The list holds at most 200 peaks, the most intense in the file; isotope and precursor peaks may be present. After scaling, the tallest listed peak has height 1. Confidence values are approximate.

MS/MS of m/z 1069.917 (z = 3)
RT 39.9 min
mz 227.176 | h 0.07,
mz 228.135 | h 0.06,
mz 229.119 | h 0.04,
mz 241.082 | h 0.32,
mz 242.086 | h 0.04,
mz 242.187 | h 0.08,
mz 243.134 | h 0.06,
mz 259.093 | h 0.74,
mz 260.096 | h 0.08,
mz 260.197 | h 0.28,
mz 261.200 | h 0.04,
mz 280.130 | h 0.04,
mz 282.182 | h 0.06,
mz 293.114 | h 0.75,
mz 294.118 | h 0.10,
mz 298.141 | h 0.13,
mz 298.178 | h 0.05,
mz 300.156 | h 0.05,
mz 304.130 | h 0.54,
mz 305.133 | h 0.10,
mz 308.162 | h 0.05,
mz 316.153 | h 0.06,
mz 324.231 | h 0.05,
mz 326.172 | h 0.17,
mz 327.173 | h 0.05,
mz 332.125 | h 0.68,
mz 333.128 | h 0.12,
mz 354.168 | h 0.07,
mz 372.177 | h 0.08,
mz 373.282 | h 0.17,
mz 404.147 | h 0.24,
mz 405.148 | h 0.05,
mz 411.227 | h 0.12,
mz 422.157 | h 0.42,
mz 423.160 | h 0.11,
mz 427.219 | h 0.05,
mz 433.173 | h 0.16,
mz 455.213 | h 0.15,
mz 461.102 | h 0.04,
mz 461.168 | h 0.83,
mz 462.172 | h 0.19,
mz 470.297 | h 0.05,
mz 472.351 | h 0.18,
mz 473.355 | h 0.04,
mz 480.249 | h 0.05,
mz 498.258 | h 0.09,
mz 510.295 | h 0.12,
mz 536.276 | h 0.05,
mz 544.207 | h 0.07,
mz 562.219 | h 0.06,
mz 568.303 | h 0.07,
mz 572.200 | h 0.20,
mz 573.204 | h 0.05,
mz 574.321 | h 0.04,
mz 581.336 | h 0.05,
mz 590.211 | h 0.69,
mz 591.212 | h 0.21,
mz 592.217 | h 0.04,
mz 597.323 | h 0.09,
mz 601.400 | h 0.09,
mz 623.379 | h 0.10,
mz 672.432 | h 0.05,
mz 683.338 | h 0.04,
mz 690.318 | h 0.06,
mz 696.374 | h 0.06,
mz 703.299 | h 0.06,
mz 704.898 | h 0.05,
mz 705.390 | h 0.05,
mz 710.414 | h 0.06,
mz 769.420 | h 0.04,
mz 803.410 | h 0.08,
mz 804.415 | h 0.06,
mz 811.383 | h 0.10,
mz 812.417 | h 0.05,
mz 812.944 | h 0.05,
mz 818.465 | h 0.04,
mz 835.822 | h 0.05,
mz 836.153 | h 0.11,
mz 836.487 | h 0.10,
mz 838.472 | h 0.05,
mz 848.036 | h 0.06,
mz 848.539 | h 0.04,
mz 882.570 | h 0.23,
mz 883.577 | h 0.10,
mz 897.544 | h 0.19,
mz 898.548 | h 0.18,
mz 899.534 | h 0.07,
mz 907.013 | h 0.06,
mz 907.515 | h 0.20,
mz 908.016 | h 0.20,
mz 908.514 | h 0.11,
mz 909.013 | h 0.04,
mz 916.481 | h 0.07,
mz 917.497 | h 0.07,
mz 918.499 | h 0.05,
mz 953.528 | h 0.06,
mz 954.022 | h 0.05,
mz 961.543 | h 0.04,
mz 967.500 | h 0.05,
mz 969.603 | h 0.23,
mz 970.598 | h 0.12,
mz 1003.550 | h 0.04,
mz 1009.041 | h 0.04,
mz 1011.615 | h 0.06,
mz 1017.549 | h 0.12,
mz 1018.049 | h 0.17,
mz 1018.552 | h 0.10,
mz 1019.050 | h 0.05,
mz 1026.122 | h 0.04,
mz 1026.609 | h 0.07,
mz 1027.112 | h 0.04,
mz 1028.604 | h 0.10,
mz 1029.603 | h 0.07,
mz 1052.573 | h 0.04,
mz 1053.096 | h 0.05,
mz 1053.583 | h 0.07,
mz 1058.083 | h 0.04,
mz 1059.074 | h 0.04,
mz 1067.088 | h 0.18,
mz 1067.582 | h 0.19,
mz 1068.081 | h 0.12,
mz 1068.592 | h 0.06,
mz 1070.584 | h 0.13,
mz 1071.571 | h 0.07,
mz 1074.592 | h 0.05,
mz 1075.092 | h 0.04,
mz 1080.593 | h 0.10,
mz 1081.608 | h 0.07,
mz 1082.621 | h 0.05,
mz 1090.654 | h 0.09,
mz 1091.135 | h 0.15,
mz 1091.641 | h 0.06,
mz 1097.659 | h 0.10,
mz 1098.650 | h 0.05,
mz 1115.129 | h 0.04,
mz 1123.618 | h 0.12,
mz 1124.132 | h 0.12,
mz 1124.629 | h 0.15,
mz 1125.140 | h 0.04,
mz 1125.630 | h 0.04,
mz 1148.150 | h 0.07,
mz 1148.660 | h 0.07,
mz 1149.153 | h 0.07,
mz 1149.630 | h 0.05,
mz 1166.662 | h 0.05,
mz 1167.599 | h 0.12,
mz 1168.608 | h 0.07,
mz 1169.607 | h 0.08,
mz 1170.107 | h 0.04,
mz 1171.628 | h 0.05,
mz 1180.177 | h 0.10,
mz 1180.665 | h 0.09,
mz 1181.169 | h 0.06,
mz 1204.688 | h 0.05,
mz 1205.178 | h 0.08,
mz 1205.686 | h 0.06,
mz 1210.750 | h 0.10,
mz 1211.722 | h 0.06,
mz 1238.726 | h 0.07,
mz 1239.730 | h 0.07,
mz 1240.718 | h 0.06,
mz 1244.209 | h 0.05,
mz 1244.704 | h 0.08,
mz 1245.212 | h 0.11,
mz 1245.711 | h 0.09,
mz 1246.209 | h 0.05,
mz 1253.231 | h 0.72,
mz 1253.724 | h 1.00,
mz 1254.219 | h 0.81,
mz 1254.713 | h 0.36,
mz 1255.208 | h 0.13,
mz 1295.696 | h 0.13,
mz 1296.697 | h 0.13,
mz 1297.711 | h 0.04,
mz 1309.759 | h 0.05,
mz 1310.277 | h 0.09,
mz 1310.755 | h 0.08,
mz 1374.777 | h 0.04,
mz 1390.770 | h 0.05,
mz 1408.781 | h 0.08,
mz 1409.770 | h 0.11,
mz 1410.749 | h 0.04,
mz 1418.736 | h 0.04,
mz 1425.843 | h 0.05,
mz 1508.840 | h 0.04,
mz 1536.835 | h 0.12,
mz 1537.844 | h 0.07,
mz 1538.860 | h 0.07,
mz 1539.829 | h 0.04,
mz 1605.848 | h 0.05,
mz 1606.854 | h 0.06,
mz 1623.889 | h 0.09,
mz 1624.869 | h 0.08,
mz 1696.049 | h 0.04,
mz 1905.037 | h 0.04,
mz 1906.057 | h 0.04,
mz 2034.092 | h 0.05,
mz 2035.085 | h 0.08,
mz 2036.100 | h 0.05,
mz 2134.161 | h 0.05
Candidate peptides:
* [Gln->pyro-Glu]-QGYEELPLDELQDRLSKLQSPLAEVILK, probability 0.99
Monoisotopic mass: 3206.7075 Da
Explained intensity: 50%
Source protein: Uncharacterized protein (NITMOv2_3174, A0A0K2GF39)
Taxon: Nitrospira moscoviensis
Stretches of unproven order: Q1-Y3, L11-D13, R14-K17, P21-L22, L27-K28
Explained peaks:
  242.187 y2-H2O
  260.197 y2
  261.200 y2 isotope
  282.182 internal PLA
  298.178 internal SPL
  300.156 internal AEV
  304.130 a3
  305.133 a3 isotope
  324.231 internal LPL
  326.172 internal PLD
  327.173 internal PLD isotope
  332.125 b3
  333.128 b3 isotope
  354.168 internal EEL-H2O
  372.177 internal EEL
  373.282 y3
  404.147 internal YEE-H2O
  405.148 internal YEE-H2O isotope
  411.227 internal PLAE
  422.157 internal YEE
  423.160 internal YEE isotope
  433.173 a4
  455.213 internal PLDE
  461.168 b4
  462.172 b4 isotope
  472.351 y4
  473.355 y4 isotope
  510.295 internal PLAEV
  562.219 a5
  568.303 internal PLDEL
  572.200 b5-H2O
  573.204 b5-H2O isotope
  590.211 b5
  591.212 b5 isotope
  592.217 b5 2nd isotope
  601.400 y5
  623.379 internal PLAEVI
  672.432 y6
  703.299 b6
  848.036 y15^2+
  848.539 y15^2+ isotope
  882.570 y8
  883.577 y8 isotope
  969.603 y9
  970.598 y9 isotope
  1026.122 y18^2+
  1090.654 y19^2+
  1097.659 y10
  1148.150 y20^2+
  1148.660 y20^2+ isotope
  1149.153 y20^2+ 2nd isotope
  1204.688 y21^2+
  1210.750 y11
  1244.209 y22-H2O^2+
  1244.704 y22-NH3^2+
  1245.212 y22-NH3^2+ isotope
  1245.711 y22-NH3^2+ 2nd isotope
  1246.209 y22-NH3^2+ 3rd isotope
  1253.231 y22^2+
  1253.724 y22^2+ isotope
  1254.219 y22^2+ 2nd isotope
  1254.713 y22^2+ 3rd isotope
  1309.759 y23^2+
  1539.829 y27-H2O^2+

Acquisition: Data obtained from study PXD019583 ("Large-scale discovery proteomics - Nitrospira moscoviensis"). The sample was prepared from Nitrospira moscoviensis. Experimental condition: strain: M-1; genome: NZ_CP011801.1; material: cells; medium: NOB mineral salts medium with nitrite; setting: membrane bioreactor, steady state; extract: membrane protein fraction (DDM solubilised). Proteins were subjected to digestion with trypsin. MS used: Q Exactive.